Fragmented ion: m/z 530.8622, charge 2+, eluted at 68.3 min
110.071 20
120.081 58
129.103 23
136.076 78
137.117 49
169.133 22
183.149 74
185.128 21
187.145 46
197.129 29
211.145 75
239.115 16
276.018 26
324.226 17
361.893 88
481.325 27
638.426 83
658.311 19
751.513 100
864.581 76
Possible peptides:
#1 VPLILNLIR[Label:13C(6)15N(4)] (prob. 99%)
Modifications: a heavy SILAC label on R9; Molecular formula: C44[13C]6H91N9[15N]4O11; Mass error: +5.2 ppm; Bonds covered: 5 of 8; From protein: Mediator of RNA polymerase II transcription subunit 1 (MED1, Q15648); Location: 404-412; Observed mass: 1059.710 Da
Ion assignments: 169.133 a2; 185.128 y1; 197.129 b2; 481.325 y8++; 638.426 y5; 751.513 y6; 864.581 y7

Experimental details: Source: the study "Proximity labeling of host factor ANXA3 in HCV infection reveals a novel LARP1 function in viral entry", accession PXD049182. Recorded for this sample: organism: Homo sapiens; hepatitis C virus; strain: Huh7.5; material: cell lysate streptavidin pull-down; extract: biotinylated proteins, streptavidin enrichment, in-gel trypsin digest. The digestion used trypsin. Instrument and fragmentation method: Q Exactive, HCD.